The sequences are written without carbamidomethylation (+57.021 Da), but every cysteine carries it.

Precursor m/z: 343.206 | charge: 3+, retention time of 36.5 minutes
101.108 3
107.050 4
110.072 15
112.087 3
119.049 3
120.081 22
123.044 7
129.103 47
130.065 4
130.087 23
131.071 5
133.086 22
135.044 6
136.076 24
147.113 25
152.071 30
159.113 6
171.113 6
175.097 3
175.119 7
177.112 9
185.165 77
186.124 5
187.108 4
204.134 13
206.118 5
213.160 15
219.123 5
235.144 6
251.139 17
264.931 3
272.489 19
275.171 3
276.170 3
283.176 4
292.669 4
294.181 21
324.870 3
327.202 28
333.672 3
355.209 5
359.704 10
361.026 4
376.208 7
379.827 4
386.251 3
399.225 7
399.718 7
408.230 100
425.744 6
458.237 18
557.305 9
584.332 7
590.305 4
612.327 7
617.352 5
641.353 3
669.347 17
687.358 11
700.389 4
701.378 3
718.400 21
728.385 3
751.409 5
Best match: LVPTRWAGK - 99%
Formula: C48H78N14O11
Calculated mass: 1026.5974 Da
Species: Homo sapiens
Identified fragments: 101.11 [imm K]; 112.09 [imm R-NH3]; 129.10 [y1-H2O]; 130.09 [y1-NH3]; 147.11 [y1]; 185.17 [a2]; 186.12 [y2-H2O]; 187.11 [y2-NH3]; 204.13 [y2]; 213.16 [b2]; 272.49 [y7+++]; 275.17 [y3]; 355.21 [int. PTR]; 359.70 [y6++]; 399.23 [y7-H2O++]; 399.72 [y7-NH3++]; 408.23 [y7++]; 612.33 [int. PTRWA]; 617.35 [y5]; 669.35 [int. PTRWAG]; 700.39 [y6-H2O]; 701.38 [y6-NH3]; 718.40 [y6]

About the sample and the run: The specimen is from Homo sapiens. Experimental condition: strain: K562; material: cytoplasmic fraction; extract: total protein; method: nanoLC-MS/MS Q Exactive Plus, data-dependent. The proteins underwent trypsin digestion. The spectra were recorded with HCD fragmentation.